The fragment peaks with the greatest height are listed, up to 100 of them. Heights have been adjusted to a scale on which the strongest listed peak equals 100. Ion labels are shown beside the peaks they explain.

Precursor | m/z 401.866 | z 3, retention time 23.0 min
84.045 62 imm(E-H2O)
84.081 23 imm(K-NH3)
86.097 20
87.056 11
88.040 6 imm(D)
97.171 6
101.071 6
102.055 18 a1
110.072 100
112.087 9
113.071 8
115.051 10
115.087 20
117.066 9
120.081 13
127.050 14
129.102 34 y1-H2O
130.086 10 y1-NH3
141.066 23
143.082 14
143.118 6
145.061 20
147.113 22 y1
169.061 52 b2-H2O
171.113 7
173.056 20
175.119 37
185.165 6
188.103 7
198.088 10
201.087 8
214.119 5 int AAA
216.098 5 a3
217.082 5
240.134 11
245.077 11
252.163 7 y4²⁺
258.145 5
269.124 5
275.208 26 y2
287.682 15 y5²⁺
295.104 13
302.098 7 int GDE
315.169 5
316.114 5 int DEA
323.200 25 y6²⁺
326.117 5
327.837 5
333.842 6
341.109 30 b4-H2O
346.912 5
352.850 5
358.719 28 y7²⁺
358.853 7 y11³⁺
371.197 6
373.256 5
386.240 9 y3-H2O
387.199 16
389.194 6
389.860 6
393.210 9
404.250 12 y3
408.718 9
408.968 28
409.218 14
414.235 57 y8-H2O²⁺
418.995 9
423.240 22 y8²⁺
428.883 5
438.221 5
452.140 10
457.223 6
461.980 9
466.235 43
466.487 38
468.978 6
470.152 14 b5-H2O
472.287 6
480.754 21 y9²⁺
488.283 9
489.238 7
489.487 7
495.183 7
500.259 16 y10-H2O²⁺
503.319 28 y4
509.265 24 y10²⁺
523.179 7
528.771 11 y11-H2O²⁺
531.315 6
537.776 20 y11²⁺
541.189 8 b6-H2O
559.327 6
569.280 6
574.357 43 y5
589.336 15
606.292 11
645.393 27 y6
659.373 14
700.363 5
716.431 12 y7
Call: EGGDEAAAVEKK - confident, 99%
Molecular formula: C49H82N14O21; Monoisotopic mass: 1202.5779 Da; Matched intensity: 47%; Bond coverage: 11 of 11; Protein match: A-kinase anchor protein 200 (Akap200, Q9VLL3); Position in protein: 52-63; Organism: Drosophila melanogaster; Observed mass: 1202.576 Da

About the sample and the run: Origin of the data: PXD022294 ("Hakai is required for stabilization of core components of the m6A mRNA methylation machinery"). Organism of origin: Drosophila melanogaster. The sample: strain: S2R+; material: cells; genotype: control knockdown (lacZ dsRNA). The protease used was trypsin. Note that the data were acquired on Q Exactive Plus with HCD fragmentation.